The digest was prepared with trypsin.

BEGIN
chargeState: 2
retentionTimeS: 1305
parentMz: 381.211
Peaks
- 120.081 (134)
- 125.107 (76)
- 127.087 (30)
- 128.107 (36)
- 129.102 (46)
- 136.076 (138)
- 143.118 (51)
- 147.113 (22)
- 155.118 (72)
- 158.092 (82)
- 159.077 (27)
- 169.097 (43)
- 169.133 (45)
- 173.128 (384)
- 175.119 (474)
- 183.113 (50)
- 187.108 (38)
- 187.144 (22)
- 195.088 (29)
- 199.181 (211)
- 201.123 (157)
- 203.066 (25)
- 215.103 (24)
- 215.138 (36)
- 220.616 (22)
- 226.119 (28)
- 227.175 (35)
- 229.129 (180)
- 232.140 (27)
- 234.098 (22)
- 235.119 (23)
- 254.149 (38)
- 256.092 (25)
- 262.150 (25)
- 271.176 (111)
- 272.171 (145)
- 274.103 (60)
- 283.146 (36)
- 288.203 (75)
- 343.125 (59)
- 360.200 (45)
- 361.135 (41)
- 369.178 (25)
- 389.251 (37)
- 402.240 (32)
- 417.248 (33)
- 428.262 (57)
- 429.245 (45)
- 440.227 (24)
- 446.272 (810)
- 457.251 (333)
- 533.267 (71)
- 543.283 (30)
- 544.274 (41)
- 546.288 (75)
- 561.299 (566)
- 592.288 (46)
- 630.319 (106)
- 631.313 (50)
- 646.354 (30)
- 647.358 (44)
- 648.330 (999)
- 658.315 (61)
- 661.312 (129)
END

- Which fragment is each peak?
  158.092 = y1-NH3 | 159.077 = int(GT) | 173.128 = a2 | 175.119 = y1 | 183.113 = b2-H2O | 187.144 = int(TI-CO) | 201.123 = b2 | 203.066 = int(SD) | 215.138 = int(TI) | 256.092 = int(DGT-H2O) | 271.176 = y2-NH3 | 274.103 = int(DGT) | 288.203 = y2 | 361.135 = int(SDGT) | 389.251 = y3 | 428.262 = y4-H2O | 429.245 = y4-NH3 | 446.272 = y4 | 543.283 = y5-H2O | 544.274 = y5-NH3 | 561.299 = y5 | 630.319 = y6-H2O | 648.330 = y6

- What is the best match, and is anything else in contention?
  1. LSDGTIR (high)